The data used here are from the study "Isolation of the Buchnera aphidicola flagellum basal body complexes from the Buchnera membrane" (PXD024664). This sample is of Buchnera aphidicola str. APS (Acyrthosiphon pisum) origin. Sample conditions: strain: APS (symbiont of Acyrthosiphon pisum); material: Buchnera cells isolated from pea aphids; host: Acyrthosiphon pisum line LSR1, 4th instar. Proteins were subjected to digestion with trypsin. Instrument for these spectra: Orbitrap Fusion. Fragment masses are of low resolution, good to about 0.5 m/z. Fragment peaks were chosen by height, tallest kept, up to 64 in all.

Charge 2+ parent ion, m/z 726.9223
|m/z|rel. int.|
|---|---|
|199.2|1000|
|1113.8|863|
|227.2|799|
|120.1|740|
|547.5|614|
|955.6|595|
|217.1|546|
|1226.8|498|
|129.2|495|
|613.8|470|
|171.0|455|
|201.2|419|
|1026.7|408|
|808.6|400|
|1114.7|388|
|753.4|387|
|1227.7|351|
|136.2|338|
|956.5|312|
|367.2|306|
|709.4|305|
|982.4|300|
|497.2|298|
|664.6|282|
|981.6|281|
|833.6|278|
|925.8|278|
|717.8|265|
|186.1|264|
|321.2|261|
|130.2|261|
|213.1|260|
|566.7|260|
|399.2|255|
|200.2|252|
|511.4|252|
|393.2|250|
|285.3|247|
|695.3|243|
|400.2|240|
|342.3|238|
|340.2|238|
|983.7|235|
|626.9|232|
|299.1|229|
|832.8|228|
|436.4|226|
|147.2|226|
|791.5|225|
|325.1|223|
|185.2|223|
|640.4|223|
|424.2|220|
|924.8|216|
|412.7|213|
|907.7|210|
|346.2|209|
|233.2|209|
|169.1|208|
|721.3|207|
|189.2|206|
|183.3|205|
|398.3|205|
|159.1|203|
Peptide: LLLSAFNFPFRK, 0.99
Theoretical neutral mass: 1451.8289 Da; Error: +0.8 ppm; Intensity explained: 42%; Cleavages seen: 7 of 11; Observed mass: 1451.830 Da; Order not fixed by the main ion series: N7-F8, P9-R11
Annotation: 147.2 -> y1; 547.5 -> y4; 808.6 -> y6; 955.6 -> y7; 1026.7 -> y8; 1113.8 -> y9; 1226.8 -> y10; 613.8 -> y10 2+; 227.2 -> b2; 340.2 -> b3; 129.2 -> y1-H2O; 285.3 -> y2-H2O; 791.5 -> y6-NH3; 199.2 -> a2; 120.1 -> imm(F); 956.5 -> y7 isotope; 1114.7 -> y9 isotope; 1227.7 -> y10 isotope